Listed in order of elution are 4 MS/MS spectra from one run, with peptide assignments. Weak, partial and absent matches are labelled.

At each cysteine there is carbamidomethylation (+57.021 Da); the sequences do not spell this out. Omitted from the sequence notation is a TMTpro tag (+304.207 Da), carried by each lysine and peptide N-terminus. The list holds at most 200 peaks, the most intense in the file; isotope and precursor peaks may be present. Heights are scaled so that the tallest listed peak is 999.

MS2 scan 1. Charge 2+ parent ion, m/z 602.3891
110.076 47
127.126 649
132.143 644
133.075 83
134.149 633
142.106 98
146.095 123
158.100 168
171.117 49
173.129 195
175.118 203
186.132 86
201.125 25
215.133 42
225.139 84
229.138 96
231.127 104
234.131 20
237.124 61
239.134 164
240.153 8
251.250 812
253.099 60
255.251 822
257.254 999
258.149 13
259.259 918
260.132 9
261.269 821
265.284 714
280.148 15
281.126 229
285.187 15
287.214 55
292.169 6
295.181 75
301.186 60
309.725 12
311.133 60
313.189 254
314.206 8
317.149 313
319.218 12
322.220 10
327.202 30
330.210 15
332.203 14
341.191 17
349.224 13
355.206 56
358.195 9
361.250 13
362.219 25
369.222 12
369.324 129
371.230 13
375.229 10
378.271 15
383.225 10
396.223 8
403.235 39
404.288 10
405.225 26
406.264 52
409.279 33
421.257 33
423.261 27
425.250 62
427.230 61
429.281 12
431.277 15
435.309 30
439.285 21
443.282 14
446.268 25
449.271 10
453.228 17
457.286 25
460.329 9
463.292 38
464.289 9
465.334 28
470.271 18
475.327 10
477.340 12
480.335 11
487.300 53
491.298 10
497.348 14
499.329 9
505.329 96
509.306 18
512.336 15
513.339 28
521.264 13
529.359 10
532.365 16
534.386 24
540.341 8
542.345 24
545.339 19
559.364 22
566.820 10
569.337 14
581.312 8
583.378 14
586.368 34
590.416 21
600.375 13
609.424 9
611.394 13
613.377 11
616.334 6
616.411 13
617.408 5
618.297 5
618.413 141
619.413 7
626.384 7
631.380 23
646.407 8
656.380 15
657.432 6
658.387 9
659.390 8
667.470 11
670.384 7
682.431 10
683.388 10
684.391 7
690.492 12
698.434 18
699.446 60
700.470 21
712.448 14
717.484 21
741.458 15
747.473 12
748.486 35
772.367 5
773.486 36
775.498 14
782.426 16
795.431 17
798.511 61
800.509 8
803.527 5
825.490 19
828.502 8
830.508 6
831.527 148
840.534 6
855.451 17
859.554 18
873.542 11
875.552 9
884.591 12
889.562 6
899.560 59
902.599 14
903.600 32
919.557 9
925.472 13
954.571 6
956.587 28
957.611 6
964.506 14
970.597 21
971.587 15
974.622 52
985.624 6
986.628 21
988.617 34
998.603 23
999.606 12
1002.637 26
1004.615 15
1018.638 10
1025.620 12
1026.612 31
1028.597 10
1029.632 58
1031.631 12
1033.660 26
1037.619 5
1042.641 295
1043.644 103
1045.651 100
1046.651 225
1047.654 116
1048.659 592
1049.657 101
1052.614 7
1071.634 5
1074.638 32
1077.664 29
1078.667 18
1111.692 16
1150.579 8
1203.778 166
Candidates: {"TVLVGGVVR": 0.90}
Calculated monoisotopic mass: 1202.7671 Da
Residues the ladder does not order: none
Ion assignments: reporter ion 127.126; reporter ion 132.143; reporter ion 134.149; y1 175.118; parent 1203.778; b6 831.527; b3 618.413; b2 505.329; y8 798.511; y7 699.446; y5 487.300; b1 406.264; y6 586.368; a3 590.416; b4 717.484; y5-NH3 470.271; a1 378.271; y6-NH3 569.337; a2 477.340; y7-NH3 682.431; b3 M+1 619.413; a6 803.527

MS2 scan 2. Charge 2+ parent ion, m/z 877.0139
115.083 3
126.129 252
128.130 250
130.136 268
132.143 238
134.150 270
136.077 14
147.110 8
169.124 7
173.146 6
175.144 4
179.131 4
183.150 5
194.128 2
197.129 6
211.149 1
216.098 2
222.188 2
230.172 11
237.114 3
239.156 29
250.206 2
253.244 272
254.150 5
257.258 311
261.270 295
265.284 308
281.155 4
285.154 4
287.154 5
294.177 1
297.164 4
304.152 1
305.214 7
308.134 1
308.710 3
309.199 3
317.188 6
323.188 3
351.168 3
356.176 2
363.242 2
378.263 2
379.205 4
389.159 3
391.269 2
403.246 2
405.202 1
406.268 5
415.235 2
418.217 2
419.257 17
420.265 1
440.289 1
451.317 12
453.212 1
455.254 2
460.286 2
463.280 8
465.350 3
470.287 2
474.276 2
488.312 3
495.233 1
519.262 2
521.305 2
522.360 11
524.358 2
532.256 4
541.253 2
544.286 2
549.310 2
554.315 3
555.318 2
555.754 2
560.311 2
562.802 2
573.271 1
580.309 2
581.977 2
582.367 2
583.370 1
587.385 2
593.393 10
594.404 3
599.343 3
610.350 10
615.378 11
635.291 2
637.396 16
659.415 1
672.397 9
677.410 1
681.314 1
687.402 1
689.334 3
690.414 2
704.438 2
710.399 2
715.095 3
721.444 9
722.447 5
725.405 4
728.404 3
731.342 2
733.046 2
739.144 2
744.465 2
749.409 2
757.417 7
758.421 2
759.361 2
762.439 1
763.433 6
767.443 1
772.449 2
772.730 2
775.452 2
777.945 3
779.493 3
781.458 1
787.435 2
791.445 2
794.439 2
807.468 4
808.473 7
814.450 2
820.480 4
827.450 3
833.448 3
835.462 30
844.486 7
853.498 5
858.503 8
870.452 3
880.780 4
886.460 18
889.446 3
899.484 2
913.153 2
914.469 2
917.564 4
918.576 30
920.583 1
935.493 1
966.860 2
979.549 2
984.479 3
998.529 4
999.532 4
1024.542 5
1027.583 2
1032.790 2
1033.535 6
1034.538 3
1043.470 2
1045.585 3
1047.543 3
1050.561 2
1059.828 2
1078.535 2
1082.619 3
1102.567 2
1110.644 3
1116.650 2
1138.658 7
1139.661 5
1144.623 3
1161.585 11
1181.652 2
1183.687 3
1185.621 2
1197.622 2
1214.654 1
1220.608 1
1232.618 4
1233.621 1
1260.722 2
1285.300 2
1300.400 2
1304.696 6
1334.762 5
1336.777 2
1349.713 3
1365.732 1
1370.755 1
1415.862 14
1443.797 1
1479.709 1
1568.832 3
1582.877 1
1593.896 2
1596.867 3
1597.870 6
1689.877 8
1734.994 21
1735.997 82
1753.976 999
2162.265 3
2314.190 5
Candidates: {"NPVGYPLAWK": 0.90}
Calculated monoisotopic mass: 1752.0220 Da
Residues the ladder does not order: P2-V3, P6-L7
Ion assignments: reporter ion 134.150; reporter ion 130.136; reporter ion 126.129; reporter ion 128.130; reporter ion 132.143; b5 835.462; y5 918.576; b1 419.257; y2 637.396; immonium Y 136.077; y1 451.317; b3 615.378; b4 672.397; y7 1138.658; intact tag 305.214; y9 1334.762; y7 M+1 1139.661; a5 807.468; b7 1045.585; a2 488.312; b8 1116.650; b7-H2O 1027.583; a3 587.385

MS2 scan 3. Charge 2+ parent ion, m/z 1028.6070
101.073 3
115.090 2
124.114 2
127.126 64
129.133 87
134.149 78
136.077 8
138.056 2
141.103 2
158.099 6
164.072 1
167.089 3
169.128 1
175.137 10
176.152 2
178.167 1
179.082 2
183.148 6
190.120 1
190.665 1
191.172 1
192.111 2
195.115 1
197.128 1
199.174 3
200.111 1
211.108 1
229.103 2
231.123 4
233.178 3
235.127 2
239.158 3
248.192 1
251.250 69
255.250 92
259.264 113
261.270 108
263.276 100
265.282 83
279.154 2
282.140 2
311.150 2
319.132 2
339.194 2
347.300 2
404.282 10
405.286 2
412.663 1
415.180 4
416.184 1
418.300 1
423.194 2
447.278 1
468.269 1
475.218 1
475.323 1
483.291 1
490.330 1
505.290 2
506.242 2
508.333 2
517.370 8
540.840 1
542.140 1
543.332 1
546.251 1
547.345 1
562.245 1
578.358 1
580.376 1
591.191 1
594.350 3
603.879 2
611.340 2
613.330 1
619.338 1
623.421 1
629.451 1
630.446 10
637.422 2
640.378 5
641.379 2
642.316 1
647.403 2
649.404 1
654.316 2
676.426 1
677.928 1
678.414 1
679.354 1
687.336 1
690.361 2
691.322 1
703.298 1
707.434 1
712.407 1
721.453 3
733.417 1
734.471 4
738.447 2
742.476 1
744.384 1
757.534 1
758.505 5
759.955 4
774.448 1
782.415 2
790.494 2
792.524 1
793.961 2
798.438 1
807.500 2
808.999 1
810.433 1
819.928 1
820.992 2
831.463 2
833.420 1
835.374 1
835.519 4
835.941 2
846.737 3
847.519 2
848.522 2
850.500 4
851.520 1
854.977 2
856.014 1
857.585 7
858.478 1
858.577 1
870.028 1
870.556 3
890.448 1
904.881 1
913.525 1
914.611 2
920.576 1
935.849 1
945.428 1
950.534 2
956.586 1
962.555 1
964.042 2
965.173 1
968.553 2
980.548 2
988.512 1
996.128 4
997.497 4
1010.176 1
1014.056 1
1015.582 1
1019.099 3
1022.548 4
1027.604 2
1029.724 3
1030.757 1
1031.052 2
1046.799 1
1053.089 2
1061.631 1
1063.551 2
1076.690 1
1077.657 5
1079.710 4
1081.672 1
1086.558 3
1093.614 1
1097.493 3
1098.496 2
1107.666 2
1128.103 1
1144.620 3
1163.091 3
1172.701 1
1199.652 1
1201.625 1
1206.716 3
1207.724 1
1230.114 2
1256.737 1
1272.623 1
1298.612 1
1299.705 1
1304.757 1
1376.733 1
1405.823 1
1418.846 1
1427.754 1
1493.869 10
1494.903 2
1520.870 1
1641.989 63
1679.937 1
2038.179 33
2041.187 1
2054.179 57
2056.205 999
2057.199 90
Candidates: {"VLIQVGYEPLPPTIGR": 0.60}
Ion assignments: parent 2056.205; parent M+1 2057.199; reporter ion 129.133; reporter ion 134.149; reporter ion 127.126; b3 630.446; b1 404.282; b2 517.370; immonium Y 136.077; b5 857.585; b4 758.505; y6 640.378; b7 1077.657; y8 850.500; b8 1206.716; b6 914.611; y6 M+1 641.379; b1 M+1 405.286; y11 1199.652; y5 543.332; b8 M+1 1207.724

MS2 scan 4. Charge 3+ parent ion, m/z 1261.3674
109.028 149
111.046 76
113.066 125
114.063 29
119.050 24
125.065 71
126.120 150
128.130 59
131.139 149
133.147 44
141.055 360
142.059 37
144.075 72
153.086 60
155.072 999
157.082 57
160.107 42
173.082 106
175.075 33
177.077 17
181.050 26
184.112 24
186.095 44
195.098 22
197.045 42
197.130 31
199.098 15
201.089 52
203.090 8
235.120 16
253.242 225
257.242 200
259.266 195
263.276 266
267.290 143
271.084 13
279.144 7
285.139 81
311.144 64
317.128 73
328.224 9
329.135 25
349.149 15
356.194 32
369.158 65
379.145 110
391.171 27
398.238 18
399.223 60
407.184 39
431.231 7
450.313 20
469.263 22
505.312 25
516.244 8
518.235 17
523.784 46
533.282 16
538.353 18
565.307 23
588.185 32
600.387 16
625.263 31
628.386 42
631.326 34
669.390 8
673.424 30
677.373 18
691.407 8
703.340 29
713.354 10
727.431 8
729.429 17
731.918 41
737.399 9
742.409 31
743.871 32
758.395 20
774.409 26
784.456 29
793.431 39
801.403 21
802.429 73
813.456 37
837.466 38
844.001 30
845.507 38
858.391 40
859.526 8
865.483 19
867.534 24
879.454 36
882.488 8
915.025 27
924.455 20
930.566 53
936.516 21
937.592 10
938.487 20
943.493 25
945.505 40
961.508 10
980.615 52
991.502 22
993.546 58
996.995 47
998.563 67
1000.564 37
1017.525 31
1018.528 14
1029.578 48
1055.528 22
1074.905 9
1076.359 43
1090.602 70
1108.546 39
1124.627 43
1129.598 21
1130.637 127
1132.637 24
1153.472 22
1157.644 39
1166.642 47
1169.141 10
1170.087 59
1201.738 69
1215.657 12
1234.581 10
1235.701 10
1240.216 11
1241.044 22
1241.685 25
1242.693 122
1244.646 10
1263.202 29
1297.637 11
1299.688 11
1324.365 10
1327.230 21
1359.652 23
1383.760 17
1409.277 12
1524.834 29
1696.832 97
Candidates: {"AQPSNPVMLPTM(+15.99)IGLLAEAGVQLLSYQTSK": 0.60}
Ion assignments: reporter ion 126.120; reporter ion 131.139; y7 1130.637; b9 1242.693; b5 802.429; b7 998.563; reporter ion 128.130; reporter ion 133.147; b8 1129.598; y22++ 1327.230; y2 538.353; y23-H2O++ 1383.760

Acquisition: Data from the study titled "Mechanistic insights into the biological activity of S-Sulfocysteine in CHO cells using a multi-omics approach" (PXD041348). The biological source of the sample is Cricetulus griseus. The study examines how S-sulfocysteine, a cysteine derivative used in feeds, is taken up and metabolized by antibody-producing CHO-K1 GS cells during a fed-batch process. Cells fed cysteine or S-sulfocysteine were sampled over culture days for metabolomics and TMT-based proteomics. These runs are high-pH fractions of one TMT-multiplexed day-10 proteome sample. Recorded for this sample: run type: fraction series; strain: CHO-K1 GS; material: cells; extract: tryptic peptides, high pH reversed-phase fraction; fraction: fraction 4. Proteolysis: trypsin. Note that the instrument was timsTOF Pro.